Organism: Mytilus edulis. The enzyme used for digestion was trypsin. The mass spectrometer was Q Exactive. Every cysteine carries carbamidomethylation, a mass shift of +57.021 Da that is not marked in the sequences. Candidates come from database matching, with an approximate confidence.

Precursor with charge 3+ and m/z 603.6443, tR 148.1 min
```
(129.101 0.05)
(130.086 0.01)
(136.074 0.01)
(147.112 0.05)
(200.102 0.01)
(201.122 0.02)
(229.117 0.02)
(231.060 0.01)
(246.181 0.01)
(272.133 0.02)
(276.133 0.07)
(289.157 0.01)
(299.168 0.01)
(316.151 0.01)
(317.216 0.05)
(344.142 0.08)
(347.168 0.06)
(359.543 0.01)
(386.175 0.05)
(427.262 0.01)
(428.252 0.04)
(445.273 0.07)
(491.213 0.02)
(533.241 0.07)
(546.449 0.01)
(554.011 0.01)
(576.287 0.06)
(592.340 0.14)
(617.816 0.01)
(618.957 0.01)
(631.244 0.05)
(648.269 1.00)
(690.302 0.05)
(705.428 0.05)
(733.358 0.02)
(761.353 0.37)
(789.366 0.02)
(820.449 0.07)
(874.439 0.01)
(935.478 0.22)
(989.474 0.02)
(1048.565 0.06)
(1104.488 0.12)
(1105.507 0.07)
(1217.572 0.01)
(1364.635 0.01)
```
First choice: RDNFDIIDDLFQAVK
P(correct): 99%
Chemical formula: C81H125N21O26; Theoretical neutral mass: 1807.9105 Da; Precursor error: +0.3 ppm; Intensity explained: 91%; Bonds covered: 13 of 14; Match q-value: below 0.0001; Source protein: GPR158/179 extracellular domain-containing protein (MEDL_55765, A0A8S3UBG0); Position in protein: 3-17; Protein's organism: Mytilus edulis; Neutral mass: 1807.911 Da
Marked peaks:
y1 +K 147.112
y2 +V 246.181
y3 +A 317.216
y4 +Q 445.273
y5 +F 592.340
y6 +L 705.428
y7 +D 820.449
y8 +D 935.478
y9 +I 1048.565
b2 +RD 272.133
b3 +N 386.175
b4 +F 533.241
b5 +D 648.269
b6 +I 761.353
b7 +I 874.439
b8 +D 989.474
b9 +D 1104.488
b10 +L 1217.572
b11 +F 1364.635
y1-18 129.101
y1-17 130.086
y4-18 427.262
y4-17 428.252
b5-17 631.244
a6 733.358
int. QA 200.102
int. DI-28 201.122
int. DI 229.117
int. DD 231.060
int. FQ 276.133
int. QAV 299.168
int. IDD 344.142
int. FQA 347.168
int. DDLF 491.213